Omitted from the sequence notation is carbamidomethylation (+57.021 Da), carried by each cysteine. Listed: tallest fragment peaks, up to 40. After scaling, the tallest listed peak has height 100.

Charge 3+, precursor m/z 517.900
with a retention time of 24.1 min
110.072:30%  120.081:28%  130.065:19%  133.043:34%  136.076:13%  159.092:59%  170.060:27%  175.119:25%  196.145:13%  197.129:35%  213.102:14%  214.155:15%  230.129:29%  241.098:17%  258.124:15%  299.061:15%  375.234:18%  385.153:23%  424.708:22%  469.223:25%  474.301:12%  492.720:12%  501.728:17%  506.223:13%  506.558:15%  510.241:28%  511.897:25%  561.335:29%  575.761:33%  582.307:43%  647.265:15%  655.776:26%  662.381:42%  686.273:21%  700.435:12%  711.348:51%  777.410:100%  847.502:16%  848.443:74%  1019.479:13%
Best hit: QLCMGNHELYMR
Assignment confidence: high
Close rivals: none close
Chemical formula: C64H102N20O19S3
Intensity explained: 43%
Taxon: Homo sapiens
Observed mass: 1550.678 Da
Residues whose order the peaks leave open: Q1-L2, G5-N6, Y10-M11
Peak annotations: [(175.119, "y1"), (469.223, "y3"), (582.307, "y4"), (711.348, "y5"), (424.708, "y6++"), (1019.479, "y8"), (510.241, "y8++"), (575.761, "y9++"), (655.776, "y10++"), (501.728, "y8-NH3++"), (647.265, "y10-NH3++"), (385.153, "b3-NH3"), (686.273, "b6-H2O"), (214.155, "a2"), (511.897, "parent-H2O+++"), (110.072, "imm(H)"), (133.043, "imm(C(cam))"), (136.076, "imm(Y)")]
Further peaks fit a co-eluting peptide: WADTSVLSR, 2+, precursor 517.77. Ions: b2 258.124, y3 375.234, y4 474.301, y5 561.335, y6 662.381, y7 777.410, y8 848.443

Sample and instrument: The sample was sourced from Homo sapiens. Sample details: run type: fraction series; strain: Hep3B; material: cells; health: hepatocellular carcinoma; method: Q Exactive, data-dependent LC-MS/MS; fraction: fraction 6. Peptide fragmentation: HCD.